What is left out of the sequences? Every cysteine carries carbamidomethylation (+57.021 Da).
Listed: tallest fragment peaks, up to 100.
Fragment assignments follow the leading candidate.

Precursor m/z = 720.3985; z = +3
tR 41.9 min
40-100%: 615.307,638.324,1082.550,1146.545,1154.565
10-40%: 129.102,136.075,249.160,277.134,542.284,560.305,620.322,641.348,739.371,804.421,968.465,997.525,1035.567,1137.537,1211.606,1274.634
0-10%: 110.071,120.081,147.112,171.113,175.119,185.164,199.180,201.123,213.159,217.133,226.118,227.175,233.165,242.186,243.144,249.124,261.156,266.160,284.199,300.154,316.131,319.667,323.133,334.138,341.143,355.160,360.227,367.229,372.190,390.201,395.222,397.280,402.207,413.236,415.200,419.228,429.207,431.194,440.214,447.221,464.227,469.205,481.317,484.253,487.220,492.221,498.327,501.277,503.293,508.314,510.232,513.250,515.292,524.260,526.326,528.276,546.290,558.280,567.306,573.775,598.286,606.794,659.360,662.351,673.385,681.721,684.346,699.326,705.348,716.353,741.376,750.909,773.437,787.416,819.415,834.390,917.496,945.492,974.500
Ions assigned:
ion	m/z
y(1) +K	147.112
y(2) +N	261.156
y(3) +E	390.201
y(6) +PGA	615.307
y(7) +T	716.353
y(11)	1146.545
y(11)++	573.775
y(12) +K	1274.634
y(14)++ +LL	750.909
b(2) +VL	213.159
b(3) +F	360.227
b(5) +EG	546.290
y(1)-H2O	129.102
y(2)-H2O	243.144
y(3)-H2O	372.190
y(6)-NH3	598.286
y(7)-NH3	699.326
y(11)-CH4SO	1082.550
b(5)-H2O	528.276
a(2)	185.164
internal PGA	226.118
internal EGI	300.154
internal FEG	334.138
internal PGAE	355.160
internal GILL	397.280
internal EGIL	413.236
internal PSM[Oxidation]V	431.194
internal LFEG	447.221
internal PGAEN	469.205
Imm-F	120.081
Putative peptide: VLFEGILLKPSM[Oxidation]VTPGAENK
Assignment confidence: 98%
Formula: C98H163N23O29S
Theoretical neutral mass: 2158.1708 Da
Mass error: +1.3 ppm
Matched intensity: 38%
Backbone bonds with an ion: 11 of 19
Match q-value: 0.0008
Protein: Fructose-bisphosphate aldolase (PPAR00522_LOCUS4779, A0A7S0USX9)
Protein positions: 81-100
Measured neutral mass: 2158.174 Da

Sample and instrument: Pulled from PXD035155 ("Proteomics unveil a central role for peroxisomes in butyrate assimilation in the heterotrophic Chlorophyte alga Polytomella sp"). Sampled organism(s): Polytomella sp. SAG 198.80. Conditions of this sample: strain: SAG 198.80; material: cells; medium: HBP medium with butyrate (1 gC/L); time: exponential growth phase. Protein digestion was performed with trypsin. Data were collected on Q Exactive HF.